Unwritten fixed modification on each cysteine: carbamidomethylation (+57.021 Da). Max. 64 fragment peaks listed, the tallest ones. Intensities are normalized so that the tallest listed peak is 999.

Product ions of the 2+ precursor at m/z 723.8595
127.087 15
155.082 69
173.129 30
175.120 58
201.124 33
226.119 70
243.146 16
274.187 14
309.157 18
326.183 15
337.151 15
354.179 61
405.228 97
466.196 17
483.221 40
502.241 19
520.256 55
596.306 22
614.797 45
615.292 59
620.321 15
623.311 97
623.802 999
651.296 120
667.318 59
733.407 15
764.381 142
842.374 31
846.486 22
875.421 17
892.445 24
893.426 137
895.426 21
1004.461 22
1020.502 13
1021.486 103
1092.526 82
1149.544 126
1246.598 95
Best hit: LSPGAQQ(+0.98)LMDMVR (confidence 85%); or LSPGAQ(+0.98)QLMDMVR (confidence 15%)
Formula: C60H103N17O20S2; Precursor mass error: +2.6 ppm; Protein: ATPase PAAT (PAAT, Q9H8K7); Taxon: Homo sapiens; Measured neutral mass: 1445.704 Da; Order not fixed by the main ion series: none
Peaks accounted for under the best match:
127.087: int(PG-CO)
155.082: int(PG)
173.129: a2+
175.120: y1+
201.124: b2+
226.119: int(PGA)
274.187: y2+
354.179: int(PGAQ)
405.228: y3+
483.221: int(PGAQQ(+0.98))
520.256: y4+
596.306: int(PGAQQ(+0.98)L)
614.797: y11-H2O++
615.292: y11-NH3++
623.802: y11++
651.296: y5+
667.318: y12++
764.381: y6+
875.421: y7-H2O+
893.426: y7+
1004.461: y8-NH3+
1021.486: y8+
1092.526: y9+
1149.544: y10+
1246.598: y11+

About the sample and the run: The origin of the sample is Homo sapiens. Protease: trypsin. Ions fragmented via HCD.